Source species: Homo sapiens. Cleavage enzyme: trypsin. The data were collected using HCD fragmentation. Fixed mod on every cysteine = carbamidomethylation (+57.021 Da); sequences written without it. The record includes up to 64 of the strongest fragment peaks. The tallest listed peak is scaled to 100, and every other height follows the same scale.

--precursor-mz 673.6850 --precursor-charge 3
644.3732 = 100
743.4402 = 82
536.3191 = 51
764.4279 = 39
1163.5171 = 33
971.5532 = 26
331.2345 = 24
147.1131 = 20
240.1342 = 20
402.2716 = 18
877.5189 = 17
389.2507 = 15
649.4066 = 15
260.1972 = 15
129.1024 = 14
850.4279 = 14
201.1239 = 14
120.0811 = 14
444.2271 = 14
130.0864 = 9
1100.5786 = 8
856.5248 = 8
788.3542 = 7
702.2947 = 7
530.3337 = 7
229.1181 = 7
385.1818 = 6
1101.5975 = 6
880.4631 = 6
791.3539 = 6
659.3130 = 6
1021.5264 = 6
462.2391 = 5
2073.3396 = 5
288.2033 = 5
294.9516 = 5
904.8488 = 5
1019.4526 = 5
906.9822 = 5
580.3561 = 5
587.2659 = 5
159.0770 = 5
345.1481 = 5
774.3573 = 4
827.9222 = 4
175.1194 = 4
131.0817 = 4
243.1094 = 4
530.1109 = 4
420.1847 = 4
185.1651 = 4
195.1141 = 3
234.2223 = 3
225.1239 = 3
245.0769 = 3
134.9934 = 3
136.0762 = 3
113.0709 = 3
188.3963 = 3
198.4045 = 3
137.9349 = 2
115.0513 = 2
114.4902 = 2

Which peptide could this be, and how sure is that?
GTVGFSGAELEN[+0.9840]LVNQAALK (0.99)

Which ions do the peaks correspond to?
120.08,immonium F
129.10,y1-H2O+
130.09,y1-NH3+
131.08,a2+
147.11,y1+
159.08,b2+
201.12,internal-TV
229.12,internal-N[+0.9840]L
240.13,b3-H2O+
243.11,internal-NQ
245.08,internal-EN[+0.9840]
260.20,y2+
331.23,y3+
385.18,internal-NQAA
402.27,y4+
444.23,b5-H2O+
462.24,b5+
530.33,y5+
644.37,y6+
659.31,b8-H2O+
743.44,y7+
788.35,b9-H2O+
856.52,y8+
971.55,y9+
1163.52,b12+

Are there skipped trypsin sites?
Zero missed sites.

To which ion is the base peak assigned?
m/z: 644.3732 | Ion: y6+ | Description: the last 6 residues (NQAALK), charge 1+